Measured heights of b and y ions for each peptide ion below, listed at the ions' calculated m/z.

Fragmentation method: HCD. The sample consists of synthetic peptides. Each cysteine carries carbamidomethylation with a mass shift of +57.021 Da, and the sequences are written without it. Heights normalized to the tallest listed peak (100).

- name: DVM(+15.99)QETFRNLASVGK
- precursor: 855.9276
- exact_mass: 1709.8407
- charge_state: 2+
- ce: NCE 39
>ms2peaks
147.113 42.0% y(1)
204.134 100.0% y(2)
215.103 35.0% b(2)
303.203 18.0% y(3)
362.138 19.0% b(3)
390.235 24.0% y(4)
461.272 7.0% y(5)
496.288 4.0% y(9)^2
688.399 4.0% y(7)
991.568 7.0% y(9)
1092.616 16.0% y(10)
1137.499 9.0% b(9)
1221.659 16.0% y(11)
1349.717 8.0% y(12)

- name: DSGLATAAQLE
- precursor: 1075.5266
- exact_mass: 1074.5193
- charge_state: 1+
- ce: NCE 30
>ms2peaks
148.060 22.0% y(1)
260.088 33.9% b(3)
261.145 23.7% y(2)
373.172 64.4% b(4)
389.203 23.7% y(3)
444.209 100.0% b(5)
545.257 64.4% b(6)
616.294 66.1% b(7)
687.331 83.1% b(8)
815.389 32.2% b(9)
928.473 18.6% b(10)

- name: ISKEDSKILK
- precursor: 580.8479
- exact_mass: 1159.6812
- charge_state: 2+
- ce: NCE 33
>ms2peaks
147.113 36.0% y(1)
201.123 15.0% b(2)
260.197 23.0% y(2)
329.218 5.0% b(3)
373.281 7.0% y(3)
480.790 60.0% y(8)^2
524.306 100.0% y(9)^2
573.288 18.0% b(5)
588.408 15.0% y(5)
660.320 5.0% b(6)
703.435 33.0% y(6)
788.415 23.0% b(7)
832.477 73.0% y(7)
901.499 37.0% b(8)
960.572 28.0% y(8)
1014.583 16.0% b(9)
1047.604 39.0% y(9)

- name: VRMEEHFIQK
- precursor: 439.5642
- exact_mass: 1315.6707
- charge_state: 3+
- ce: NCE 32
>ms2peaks
147.113 16.0% y(1)
256.177 5.0% b(2)
275.171 8.0% y(2)
336.695 6.0% y(5)^2
387.217 3.0% b(3)
388.255 8.0% y(3)
391.684 100.0% b(6)^2
401.216 1.0% y(6)^2
465.219 50.0% b(7)^2
516.260 20.0% b(4)
521.761 9.0% b(8)^2
531.258 1.0% y(8)^2
535.324 14.0% y(4)
585.790 4.0% b(9)^2
645.302 56.0% b(5)
672.383 3.0% y(5)
782.361 44.0% b(6)
929.430 8.0% b(7)
1042.514 2.0% b(8)

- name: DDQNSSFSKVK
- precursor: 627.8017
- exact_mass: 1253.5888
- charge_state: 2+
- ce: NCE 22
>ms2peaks
147.113 36.0% y(1)
231.061 10.0% b(2)
246.181 34.0% y(2)
359.120 11.0% b(3)
374.276 9.0% y(3)
461.308 12.0% y(4)
473.163 15.0% b(4)
512.775 100.0% y(9)^2
560.195 12.0% b(5)
570.288 72.0% y(10)^2
608.377 13.0% y(5)
647.227 3.0% b(6)
695.409 25.0% y(6)
782.441 29.0% y(7)
794.295 4.0% b(7)
881.327 5.0% b(8)
896.484 38.0% y(8)
1009.422 14.0% b(9)
1108.491 39.0% b(10)

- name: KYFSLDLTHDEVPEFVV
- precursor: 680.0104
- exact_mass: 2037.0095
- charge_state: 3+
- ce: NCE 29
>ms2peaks
118.086 17.0% y(1)
217.155 19.0% y(2)
292.166 1.0% b(2)
439.234 1.0% b(3)
590.318 4.0% y(5)
610.801 3.0% b(10)^2
639.350 2.0% b(5)
675.322 30.0% b(11)^2
724.856 76.0% b(12)^2
754.377 4.0% b(6)
773.383 9.0% b(13)^2
837.904 100.0% b(14)^2
867.461 1.0% b(7)
911.438 59.0% b(15)^2
960.973 7.0% b(16)^2
968.509 2.0% b(8)
1105.568 1.0% b(9)
1349.637 2.0% b(11)
1448.706 11.0% b(12)

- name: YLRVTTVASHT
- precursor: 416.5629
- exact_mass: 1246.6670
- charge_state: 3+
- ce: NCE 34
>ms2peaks
120.066 66.3% y(1)
129.066 13.5% y(2)^2
257.124 89.9% y(2)
344.156 50.6% y(3)
415.194 100.0% y(4)
433.256 55.1% b(3)
514.262 37.1% y(5)
532.324 96.6% b(4)
542.809 98.9% y(10)^2
633.372 32.6% b(5)
734.420 40.5% b(6)

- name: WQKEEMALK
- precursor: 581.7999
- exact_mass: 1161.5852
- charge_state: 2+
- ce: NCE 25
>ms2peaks
147.113 22.0% y(1)
260.197 8.0% y(2)
315.145 44.0% b(2)
331.234 5.0% y(3)
424.731 7.0% y(7)^2
443.240 2.0% b(3)
452.205 3.0% b(7)^2
462.274 9.0% y(4)
488.760 11.0% y(8)^2
508.747 3.0% b(8)^2
572.283 6.0% b(4)
591.317 8.0% y(5)
701.325 3.0% b(5)
720.360 35.0% y(6)
832.366 2.0% b(6)
848.455 100.0% y(7)
903.403 9.0% b(7)
976.513 13.0% y(8)
1016.487 12.0% b(8)